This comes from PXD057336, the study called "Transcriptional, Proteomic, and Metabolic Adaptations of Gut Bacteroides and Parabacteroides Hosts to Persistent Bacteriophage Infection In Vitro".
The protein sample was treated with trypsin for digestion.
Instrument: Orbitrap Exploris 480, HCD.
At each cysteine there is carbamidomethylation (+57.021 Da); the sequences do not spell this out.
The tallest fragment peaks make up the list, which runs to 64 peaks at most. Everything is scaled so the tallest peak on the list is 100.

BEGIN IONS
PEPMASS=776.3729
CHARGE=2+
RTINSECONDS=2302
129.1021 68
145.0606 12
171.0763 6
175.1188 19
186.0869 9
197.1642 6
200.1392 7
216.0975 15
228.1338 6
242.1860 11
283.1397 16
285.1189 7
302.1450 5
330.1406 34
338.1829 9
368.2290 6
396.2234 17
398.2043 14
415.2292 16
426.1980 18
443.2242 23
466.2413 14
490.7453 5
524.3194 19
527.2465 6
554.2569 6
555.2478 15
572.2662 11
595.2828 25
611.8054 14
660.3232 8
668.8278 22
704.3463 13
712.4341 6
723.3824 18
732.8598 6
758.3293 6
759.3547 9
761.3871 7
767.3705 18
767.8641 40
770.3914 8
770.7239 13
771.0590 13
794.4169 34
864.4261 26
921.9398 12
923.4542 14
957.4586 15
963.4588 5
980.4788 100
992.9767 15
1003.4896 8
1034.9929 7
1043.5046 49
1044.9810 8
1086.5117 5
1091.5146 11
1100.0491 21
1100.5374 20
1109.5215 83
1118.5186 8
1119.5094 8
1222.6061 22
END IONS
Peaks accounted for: y1+ +R (175.1188); y2+ +Y (338.1829); y3+ +Q (466.2413); y4+ +E (595.2828); y5+ +K (723.3824); y6+ +A (794.4169); y7+ +E (923.4542); y8+ +G (980.4788); y8++ (490.7453); y9+ +E (1109.5215); y10+ +L (1222.6061); y10++ (611.8054); y11++ +N (668.8278); y12++ +A (704.3463); y13++ +G (732.8598); b2+ +SG (145.0606); b3+ +A (216.0975); b4+ +N (330.1406); b5+ +L (443.2242); b6+ +E (572.2662); b8+ +GE (758.3293); b10+ +AK (957.4586); b11+ +E (1086.5117); y8-NH3+ (963.4588); y9-H2O+ (1091.5146); b5-NH3+ (426.1980); b6-H2O+ (554.2569); a4+ (302.1450); a5+ (415.2292); precursor-H2O++ (767.3705); precursor-NH3++ (767.8641); AN internal (186.0869); AK internal (200.1392); NL internal (228.1338)
Sequence: SGANLEGEAKEQYR (0.99)
Formula: C64H102N20O25
Calculated monoisotopic mass: 1550.7325 Da
Intensity explained: 60%
Backbone bonds with an ion: 13 of 13
Neutral mass: 1550.731 Da